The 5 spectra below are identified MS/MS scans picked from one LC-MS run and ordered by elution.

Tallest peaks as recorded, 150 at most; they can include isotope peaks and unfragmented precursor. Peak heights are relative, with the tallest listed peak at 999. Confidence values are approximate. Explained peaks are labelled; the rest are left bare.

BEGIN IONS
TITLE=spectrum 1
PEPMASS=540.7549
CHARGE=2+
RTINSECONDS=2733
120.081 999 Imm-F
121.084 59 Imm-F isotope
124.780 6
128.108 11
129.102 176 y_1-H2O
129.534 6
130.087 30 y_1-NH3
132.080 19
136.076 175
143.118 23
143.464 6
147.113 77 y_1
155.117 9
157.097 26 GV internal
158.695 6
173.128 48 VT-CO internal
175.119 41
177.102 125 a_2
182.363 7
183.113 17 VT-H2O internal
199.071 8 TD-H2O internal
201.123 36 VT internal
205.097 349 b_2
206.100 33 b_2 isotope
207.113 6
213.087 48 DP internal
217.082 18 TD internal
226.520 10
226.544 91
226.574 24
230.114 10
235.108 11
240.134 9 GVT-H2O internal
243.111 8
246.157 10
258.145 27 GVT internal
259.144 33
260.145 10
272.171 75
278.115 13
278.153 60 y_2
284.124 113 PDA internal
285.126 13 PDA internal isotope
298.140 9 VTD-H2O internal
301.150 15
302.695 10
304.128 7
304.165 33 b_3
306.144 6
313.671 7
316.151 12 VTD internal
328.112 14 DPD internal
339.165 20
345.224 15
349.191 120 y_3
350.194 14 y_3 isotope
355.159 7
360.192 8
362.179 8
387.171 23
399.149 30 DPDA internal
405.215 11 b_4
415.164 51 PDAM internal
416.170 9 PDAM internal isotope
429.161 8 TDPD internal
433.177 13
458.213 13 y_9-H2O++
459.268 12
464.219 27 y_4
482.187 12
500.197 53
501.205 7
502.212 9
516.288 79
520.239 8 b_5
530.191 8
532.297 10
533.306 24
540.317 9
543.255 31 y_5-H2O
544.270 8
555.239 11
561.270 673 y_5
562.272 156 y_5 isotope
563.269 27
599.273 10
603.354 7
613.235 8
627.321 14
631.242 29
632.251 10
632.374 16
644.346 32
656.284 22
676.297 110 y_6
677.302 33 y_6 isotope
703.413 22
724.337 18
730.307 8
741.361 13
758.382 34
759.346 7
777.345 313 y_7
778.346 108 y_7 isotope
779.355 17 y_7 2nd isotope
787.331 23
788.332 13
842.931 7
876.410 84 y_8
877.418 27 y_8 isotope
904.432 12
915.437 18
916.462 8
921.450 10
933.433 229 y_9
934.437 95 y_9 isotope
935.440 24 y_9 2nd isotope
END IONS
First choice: FGVTDPDAMK
Est. probability: 0.99
PTMs: none
From protein: methylmalonyl-CoA mutase (Ferpe_2025, H9UEX9)

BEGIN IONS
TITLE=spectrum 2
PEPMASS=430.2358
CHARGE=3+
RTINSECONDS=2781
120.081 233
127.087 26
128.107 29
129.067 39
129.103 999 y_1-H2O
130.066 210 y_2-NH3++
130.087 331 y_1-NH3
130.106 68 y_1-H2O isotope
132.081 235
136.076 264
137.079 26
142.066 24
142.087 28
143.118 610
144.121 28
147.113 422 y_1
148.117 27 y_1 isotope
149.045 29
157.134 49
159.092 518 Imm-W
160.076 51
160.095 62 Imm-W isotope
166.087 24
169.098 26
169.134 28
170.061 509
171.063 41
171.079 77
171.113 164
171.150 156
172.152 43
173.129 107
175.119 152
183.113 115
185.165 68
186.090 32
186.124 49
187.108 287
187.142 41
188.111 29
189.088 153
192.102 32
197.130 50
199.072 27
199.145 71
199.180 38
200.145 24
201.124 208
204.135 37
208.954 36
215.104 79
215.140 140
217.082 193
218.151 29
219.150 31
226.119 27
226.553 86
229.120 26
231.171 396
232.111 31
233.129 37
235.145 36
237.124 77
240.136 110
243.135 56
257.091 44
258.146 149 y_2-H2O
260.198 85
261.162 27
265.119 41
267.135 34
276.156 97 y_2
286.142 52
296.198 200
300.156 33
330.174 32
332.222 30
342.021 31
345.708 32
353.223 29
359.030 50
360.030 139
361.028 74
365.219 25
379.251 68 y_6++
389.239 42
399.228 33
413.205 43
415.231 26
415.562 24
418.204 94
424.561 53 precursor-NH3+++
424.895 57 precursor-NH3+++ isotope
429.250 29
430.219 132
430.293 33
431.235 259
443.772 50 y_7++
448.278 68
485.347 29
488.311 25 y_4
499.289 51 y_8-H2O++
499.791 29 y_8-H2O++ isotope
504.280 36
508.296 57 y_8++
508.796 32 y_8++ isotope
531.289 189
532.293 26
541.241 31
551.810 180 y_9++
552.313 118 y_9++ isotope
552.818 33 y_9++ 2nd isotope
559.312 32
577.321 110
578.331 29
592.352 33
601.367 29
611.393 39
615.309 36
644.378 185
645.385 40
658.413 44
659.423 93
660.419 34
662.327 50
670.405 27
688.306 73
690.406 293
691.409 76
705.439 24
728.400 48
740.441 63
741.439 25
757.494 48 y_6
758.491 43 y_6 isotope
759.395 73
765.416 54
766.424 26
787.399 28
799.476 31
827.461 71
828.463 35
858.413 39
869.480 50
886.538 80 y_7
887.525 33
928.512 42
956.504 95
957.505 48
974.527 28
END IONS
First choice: WSEEIRIVEK
Est. probability: 0.99
PTMs: none
From protein: DNA repair protein RecN (Ferpe_1128, H9UCI6)

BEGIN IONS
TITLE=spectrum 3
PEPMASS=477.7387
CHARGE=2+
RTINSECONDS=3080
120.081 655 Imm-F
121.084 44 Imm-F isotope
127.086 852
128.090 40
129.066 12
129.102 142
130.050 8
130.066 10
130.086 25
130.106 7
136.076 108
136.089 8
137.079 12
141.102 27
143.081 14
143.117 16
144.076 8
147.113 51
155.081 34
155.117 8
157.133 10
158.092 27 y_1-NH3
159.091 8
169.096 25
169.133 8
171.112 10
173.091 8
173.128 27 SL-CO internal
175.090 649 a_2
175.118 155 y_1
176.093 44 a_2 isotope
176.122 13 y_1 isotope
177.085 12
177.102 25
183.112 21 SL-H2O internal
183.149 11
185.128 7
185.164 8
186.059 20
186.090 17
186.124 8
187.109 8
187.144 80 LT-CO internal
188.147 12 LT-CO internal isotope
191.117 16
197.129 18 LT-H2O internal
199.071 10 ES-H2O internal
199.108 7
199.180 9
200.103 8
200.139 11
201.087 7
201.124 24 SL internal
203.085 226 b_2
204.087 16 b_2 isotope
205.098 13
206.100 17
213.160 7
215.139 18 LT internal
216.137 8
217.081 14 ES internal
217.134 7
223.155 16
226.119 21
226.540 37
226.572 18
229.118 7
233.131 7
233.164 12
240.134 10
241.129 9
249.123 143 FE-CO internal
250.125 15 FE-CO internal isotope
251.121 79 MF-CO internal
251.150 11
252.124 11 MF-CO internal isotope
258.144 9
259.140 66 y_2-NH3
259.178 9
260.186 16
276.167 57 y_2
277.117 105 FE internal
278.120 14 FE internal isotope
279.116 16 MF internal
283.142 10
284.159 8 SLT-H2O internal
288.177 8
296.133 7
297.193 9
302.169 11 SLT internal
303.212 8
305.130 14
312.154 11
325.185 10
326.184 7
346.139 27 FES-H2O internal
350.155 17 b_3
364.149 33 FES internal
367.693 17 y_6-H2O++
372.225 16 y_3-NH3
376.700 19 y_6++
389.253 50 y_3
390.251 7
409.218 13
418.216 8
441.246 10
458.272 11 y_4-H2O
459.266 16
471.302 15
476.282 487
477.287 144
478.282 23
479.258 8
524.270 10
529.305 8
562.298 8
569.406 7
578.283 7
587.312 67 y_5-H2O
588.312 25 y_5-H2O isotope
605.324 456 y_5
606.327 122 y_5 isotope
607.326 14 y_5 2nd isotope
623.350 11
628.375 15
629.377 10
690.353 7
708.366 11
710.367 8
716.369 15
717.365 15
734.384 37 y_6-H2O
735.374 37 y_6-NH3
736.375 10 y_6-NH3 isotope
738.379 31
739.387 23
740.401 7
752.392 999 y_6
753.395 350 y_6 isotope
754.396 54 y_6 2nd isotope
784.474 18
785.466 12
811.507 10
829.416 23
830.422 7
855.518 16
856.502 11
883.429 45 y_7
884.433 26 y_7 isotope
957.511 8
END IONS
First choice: AMFESLTR
Est. probability: 0.99
PTMs: none
From protein: Chaperone protein DnaK (dnaK, H9UDN2)

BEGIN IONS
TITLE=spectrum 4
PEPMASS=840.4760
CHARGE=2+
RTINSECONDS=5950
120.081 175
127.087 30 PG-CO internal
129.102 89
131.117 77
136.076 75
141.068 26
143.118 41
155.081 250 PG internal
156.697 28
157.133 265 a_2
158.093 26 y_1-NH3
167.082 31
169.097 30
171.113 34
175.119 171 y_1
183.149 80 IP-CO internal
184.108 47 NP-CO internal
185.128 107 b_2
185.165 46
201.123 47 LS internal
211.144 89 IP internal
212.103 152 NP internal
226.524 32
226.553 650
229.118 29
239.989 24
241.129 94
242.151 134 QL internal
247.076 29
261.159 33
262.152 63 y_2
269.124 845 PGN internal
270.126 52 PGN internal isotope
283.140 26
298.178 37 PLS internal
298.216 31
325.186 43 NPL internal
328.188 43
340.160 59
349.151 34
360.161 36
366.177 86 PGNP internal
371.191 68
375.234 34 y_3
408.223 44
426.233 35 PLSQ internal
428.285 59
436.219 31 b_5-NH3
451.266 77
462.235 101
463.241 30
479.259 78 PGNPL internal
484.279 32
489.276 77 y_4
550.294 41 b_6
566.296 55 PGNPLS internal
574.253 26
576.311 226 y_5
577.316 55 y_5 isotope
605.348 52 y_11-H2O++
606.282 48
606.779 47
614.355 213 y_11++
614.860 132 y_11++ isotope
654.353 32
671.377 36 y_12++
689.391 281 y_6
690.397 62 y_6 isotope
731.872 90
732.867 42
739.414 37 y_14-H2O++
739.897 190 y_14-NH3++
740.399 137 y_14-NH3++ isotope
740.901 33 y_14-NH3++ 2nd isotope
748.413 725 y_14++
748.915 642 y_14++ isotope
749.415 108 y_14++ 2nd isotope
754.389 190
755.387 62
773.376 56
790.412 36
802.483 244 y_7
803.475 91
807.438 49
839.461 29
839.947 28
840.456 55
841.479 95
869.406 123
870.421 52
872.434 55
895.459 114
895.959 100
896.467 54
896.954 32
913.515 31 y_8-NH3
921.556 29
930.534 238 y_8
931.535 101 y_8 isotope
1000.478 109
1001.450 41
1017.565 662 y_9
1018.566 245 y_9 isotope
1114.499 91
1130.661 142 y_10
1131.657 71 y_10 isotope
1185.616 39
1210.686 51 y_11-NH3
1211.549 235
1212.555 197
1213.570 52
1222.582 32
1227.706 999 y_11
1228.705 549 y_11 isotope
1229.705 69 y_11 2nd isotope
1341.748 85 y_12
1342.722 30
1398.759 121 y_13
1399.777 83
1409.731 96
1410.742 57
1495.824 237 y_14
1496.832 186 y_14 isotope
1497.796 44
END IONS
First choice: AIPGNPLSQLLSNLSR
Est. probability: 0.99
PTMs: none
From protein: ABC-type dipeptide/oligopeptide/nickel transport system, permease component (Ferpe_0408, H9UAK5)

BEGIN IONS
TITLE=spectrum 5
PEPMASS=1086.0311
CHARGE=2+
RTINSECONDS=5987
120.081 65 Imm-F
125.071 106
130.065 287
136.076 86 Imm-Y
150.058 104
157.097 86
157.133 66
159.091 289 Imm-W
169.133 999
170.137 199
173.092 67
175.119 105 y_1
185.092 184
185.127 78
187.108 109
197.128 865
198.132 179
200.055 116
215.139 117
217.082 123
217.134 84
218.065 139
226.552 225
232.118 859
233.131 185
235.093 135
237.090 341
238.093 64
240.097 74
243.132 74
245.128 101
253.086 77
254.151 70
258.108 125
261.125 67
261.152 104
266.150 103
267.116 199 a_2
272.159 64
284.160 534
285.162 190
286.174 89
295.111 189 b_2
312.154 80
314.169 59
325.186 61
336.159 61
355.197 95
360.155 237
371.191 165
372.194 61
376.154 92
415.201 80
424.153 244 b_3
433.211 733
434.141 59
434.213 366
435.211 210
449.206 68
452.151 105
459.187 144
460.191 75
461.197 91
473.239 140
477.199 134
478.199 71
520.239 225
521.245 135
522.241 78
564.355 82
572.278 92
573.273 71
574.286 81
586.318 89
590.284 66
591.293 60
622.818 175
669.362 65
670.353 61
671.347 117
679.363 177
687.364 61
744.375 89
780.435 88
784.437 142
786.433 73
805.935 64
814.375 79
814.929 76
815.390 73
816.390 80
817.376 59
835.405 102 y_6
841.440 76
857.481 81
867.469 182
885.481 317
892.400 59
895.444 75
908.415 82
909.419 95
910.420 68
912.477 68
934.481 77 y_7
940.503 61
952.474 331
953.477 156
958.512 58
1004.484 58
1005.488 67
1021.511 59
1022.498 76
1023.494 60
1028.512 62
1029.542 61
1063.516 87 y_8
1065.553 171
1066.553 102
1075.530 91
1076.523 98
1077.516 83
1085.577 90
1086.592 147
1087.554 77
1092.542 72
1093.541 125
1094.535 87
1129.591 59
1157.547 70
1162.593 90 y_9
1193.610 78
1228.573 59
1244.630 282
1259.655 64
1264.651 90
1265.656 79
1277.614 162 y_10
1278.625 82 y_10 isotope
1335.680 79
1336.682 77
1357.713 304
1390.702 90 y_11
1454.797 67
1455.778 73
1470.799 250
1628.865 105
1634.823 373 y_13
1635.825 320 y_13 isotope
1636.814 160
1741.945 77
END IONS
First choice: MYELPFIDVEVWETLMR
Est. probability: 0.90
PTMs: none
From protein: tRNA (adenine(58)-N(1))-methyltransferase TrmI (Ferpe_1947, H9UEQ3)

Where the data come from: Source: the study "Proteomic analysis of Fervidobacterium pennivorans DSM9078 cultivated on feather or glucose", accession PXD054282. Origin (species): Fervidobacterium pennivorans DSM 9078. The digestion used trypsin. For these measurements the instrument was Orbitrap Exploris 480.